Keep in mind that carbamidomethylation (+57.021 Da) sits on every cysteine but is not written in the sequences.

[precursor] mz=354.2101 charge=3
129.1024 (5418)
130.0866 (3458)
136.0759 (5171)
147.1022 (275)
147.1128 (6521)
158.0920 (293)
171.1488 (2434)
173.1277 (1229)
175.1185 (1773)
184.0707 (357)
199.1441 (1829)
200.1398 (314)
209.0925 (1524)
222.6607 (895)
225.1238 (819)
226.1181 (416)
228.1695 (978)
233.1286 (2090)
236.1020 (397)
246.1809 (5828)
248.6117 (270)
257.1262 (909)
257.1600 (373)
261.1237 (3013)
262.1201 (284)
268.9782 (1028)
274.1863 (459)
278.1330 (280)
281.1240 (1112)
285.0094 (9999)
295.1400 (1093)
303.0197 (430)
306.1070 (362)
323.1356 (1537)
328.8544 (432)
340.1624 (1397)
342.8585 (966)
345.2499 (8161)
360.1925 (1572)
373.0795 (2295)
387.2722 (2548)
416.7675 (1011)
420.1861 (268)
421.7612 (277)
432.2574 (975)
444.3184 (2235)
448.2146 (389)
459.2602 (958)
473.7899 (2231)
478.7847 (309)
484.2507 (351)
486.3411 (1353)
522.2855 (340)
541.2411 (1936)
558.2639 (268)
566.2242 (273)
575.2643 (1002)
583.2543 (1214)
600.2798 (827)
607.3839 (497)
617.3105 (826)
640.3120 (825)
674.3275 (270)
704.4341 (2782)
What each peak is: 129.1024 y1-18; 130.0866 y1-17; 136.0759 imm Y; 147.1128 y1; 171.1488 VV-28 internal; 173.1277 y3^2; 199.1441 VV internal; 222.6607 y4^2; 228.1695 y2-18; 233.1286 PY-28 internal; 246.1809 y2; 261.1237 PY internal; 340.1624 b3-17; 345.2499 y3; 360.1925 PYV internal; 416.7675 y7^2; 444.3184 y4; 459.2602 PYVV internal; 473.7899 y8^2; 600.2798 b5-17; 607.3839 y5; 617.3105 b5; 704.4341 y6
Putative peptide: NNKPYVVVK, probability 99%
Modifications: none
Theoretical neutral mass: 1059.6077 Da
Explained intensity: 60%
Organism: Dictyostelium discoideum

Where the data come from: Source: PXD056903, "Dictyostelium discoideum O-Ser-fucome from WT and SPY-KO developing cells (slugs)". Biological source: Dictyostelium discoideum. Sample details: strain: AX3; genotype: wild type; treatment: immunoprecipitation with anti-O-Ser-fucose antibody; extract: anti-FOS immunoprecipitate. Digestion of the proteins employed trypsin. Spectra were acquired by HCD fragmentation; the instrument was Q Exactive Plus.